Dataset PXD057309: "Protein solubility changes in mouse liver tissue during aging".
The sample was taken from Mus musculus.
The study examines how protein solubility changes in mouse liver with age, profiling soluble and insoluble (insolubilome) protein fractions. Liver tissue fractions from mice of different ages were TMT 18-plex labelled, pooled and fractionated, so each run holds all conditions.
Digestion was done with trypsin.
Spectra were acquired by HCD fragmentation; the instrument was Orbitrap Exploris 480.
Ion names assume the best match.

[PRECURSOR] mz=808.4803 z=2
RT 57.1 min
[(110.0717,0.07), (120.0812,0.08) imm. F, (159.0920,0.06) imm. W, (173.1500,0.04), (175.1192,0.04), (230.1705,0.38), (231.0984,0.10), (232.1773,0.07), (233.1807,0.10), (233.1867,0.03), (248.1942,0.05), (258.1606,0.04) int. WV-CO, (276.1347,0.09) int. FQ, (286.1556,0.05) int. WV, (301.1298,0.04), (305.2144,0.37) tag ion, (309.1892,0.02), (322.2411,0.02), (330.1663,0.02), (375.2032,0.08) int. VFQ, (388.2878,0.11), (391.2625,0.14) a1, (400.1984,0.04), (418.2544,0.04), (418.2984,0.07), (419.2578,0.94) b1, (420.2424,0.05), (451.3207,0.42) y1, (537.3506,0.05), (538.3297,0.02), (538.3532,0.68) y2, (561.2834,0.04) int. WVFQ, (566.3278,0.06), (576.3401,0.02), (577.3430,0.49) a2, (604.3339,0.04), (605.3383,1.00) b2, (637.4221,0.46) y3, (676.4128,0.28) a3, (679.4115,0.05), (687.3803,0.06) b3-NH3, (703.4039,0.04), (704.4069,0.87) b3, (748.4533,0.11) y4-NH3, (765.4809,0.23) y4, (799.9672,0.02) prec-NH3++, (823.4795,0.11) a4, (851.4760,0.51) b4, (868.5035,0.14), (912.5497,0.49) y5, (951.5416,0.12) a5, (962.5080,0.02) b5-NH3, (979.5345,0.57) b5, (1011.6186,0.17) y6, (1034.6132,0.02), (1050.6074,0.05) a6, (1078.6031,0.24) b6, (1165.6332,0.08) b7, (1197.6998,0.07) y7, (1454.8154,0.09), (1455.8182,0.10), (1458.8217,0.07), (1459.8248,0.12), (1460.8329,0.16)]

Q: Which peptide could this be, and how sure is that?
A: (+304.21)-NWVFQVSK(+304.21) (99%)

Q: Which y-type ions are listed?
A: y1, y2, y3, y4, y5, y6 and y7.

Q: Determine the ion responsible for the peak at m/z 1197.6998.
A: m/z 1197.6998 is identified as y7, representing the last 7 residues (WVFQVSK), charge 1+.

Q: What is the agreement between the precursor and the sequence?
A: Computed m/z 808.4762, giving +5.0 ppm error.